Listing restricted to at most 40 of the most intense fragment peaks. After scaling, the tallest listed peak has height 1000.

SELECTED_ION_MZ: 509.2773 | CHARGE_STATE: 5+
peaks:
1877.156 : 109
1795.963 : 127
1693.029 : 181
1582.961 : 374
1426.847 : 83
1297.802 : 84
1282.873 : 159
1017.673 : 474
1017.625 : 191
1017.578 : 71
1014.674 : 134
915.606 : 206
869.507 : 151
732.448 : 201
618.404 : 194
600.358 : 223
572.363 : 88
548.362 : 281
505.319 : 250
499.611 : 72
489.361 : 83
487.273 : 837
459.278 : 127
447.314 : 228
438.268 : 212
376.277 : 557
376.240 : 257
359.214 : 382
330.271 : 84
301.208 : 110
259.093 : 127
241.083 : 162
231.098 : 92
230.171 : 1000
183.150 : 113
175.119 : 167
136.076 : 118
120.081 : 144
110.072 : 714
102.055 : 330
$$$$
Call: [TMT6plex]-EQLEEEEEAK[TMT6plex]HNLEK[TMT6plex]
Chance of being right: 0.99
Other candidates: none in contention
Modified residues: a TMT 6/10/11-plex tag on the N-terminus, a TMT 6/10/11-plex tag on K10 and a TMT 6/10/11-plex tag on K15
Elemental formula: C101[13C]12H183N24[15N]3O38
Calculated mass: 2541.3531 Da
Share of listed intensity explained: 60%
Backbone bonds with an ion: 10 of 14
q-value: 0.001
Residues the ladder does not order: A9-K10
Assigned peaks: [(376.28, "y1"), (505.32, "y2"), (618.40, "y3"), (732.45, "y4"), (869.51, "y5"), (1297.80, "y7"), (1426.85, "y8"), (359.21, "b1"), (487.27, "b2"), (600.36, "b3"), (1795.96, "y11-H2O"), (459.28, "a2"), (572.36, "a3"), (231.10, "internal EE-CO"), (241.08, "internal EE-H2O"), (259.09, "internal EE"), (102.06, "imm E"), (110.07, "imm H"), (230.17, "tag ion")]

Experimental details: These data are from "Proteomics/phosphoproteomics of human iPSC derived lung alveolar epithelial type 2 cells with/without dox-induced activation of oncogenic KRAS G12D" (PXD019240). Species of origin: Homo sapiens. Experimental condition: strain: iPSC line with NKX2-1 GFP and SFTPC tdTomato reporters; material: iPSC-derived alveolar epithelial type 2 cells; genotype: doxycycline-inducible KRAS G12D in AAVS1; extract: whole proteome; tmt mix: doxycycline vs vehicle. Enzyme used for proteolysis: trypsin. The spectra were recorded on Q Exactive HF-X. Fragments with a clear isotope pattern were recalculated as singly charged ions.